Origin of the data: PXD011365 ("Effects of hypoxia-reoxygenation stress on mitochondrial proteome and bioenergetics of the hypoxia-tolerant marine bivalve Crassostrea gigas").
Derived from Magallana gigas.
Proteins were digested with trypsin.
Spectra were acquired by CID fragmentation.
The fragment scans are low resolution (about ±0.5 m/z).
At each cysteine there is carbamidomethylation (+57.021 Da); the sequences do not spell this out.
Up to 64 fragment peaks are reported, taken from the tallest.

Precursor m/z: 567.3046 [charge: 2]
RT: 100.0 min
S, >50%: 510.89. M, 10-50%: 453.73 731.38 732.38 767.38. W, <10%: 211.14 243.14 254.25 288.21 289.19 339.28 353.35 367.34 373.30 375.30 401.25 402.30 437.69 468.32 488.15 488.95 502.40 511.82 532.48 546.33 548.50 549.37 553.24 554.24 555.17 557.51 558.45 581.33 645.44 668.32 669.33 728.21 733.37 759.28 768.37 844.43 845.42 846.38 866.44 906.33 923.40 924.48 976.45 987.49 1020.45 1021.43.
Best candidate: IPGVVDFMQK (almost certain, 99%)
Modifications: none
Calculated monoisotopic mass: 1132.5951 Da
Fragment assignments: 339.28: a4, 367.34: b4, 510.89: y9++, 553.24: y4, 554.24: y4 isotope, 558.45: prec-H2O++, 581.33: b6, 668.32: y5, 669.33: y5 isotope, 767.38: y6, 768.37: y6 isotope, 906.33: y8-NH3, 923.40: y8, 924.48: y8 isotope, 987.49: b9, 1020.45: y9, 1021.43: y9 isotope